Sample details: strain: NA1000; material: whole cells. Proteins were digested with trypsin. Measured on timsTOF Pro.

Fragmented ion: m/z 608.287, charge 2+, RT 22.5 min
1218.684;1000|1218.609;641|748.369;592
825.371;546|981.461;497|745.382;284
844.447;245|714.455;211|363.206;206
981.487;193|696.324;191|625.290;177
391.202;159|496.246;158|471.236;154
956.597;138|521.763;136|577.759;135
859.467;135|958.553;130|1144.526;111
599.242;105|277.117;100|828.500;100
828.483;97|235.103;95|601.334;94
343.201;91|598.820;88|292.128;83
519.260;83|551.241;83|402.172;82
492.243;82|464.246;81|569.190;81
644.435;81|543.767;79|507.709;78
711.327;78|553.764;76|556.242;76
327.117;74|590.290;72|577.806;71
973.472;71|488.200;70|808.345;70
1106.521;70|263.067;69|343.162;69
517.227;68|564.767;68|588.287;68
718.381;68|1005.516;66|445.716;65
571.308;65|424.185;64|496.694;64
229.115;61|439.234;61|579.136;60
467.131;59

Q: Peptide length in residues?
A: The peptide has 11 residues.

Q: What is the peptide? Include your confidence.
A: AYGVEAEGTYR (0.99)

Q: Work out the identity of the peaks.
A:
| m/z | ion |
|---|---|
| 235.10 | b2 |
| 292.13 | b3 |
| 391.20 | b4 |
| 439.23 | y3 |
| 496.25 | y4 |
| 625.29 | y5 |
| 696.32 | y6 |
| 808.35 | y7-NH3 |
| 825.37 | y7 |
| 981.46 | y9 |
| 1144.53 | y10 |

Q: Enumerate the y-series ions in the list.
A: y3, y4, y5, y6, y7, y9 and y10.